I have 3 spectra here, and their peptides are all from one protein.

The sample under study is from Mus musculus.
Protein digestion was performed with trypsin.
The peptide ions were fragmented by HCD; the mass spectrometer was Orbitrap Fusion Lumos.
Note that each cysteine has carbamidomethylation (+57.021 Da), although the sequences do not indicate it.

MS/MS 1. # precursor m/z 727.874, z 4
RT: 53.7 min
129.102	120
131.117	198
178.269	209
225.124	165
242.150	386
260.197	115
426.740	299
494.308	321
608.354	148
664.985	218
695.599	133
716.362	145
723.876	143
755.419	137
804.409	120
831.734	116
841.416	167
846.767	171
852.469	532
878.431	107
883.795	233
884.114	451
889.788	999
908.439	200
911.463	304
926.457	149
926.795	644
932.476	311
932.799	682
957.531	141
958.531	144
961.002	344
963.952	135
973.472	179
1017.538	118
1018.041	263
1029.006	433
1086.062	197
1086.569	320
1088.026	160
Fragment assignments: y1-H2O 129.10, b2-NH3 225.12, b2 242.15, y2 260.20, y7++ 426.74, y4 494.31, y5 608.35, y6 755.42, y22+++ 846.77, y7 852.47, y23+++ 889.79, y16++ 911.46, y24+++ 932.48, y17++ 961.00, y18++ 1017.54, y18++ 13C 1018.04, b18++ 1029.01, y19++ 1086.06, y19++ 13C 1086.57
Peptide call: IQEETHHLVEAIREEGGQPFNPHLK
Probability correct: 99%

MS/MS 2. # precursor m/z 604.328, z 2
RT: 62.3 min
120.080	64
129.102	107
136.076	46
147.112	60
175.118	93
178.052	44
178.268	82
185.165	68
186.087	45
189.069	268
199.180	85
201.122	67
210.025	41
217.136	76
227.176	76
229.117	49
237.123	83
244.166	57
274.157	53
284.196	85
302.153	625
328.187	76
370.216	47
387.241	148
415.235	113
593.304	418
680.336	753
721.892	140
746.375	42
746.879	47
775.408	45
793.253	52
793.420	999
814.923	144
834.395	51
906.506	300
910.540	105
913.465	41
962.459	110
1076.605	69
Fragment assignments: Imm-Y 136.08, y1 175.12, b2 189.07, internal-LI-CO 199.18, internal-LS 201.12, internal-LI 227.18, a3 274.16, internal-GLI 284.20, b3 302.15, a4 387.24, b4 415.24, y5 593.30, y6 680.34, y7-H2O 775.41, y7 793.42, y8 906.51, y10 1076.61
Peptide call: MGLILSPASYR
Probability correct: 99%

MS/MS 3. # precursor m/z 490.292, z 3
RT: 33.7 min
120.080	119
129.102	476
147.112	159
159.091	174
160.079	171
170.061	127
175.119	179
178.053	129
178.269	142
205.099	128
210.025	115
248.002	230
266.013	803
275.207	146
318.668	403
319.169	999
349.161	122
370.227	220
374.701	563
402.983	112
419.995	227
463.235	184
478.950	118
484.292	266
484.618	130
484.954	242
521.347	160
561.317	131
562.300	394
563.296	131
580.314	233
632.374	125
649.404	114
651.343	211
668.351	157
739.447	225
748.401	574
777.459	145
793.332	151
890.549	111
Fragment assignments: Imm-F 120.08, y1-H2O 129.10, y1 147.11, y2 275.21, b3-H2O 349.16, b4-NH3 463.24, precursor-H2O+++ 484.29, precursor-NH3+++ 484.62, y4 521.35, b5-H2O 561.32, b5-NH3 562.30, y5-NH3 632.37, y5 649.40, y6 777.46, y7 890.55
Peptide call: QTHLVLQQFVKK
Probability correct: 99%

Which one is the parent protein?
Cytochrome P450 2J5 (Cyp2j5, O54749).

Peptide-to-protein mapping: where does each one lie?
QTHLVLQQFVKK (63-74), IQEETHHLVEAIREEGGQPFNPHLK (159-183), MGLILSPASYR (484-494).

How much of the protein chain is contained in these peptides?
48 of 501 residues; coverage 10%.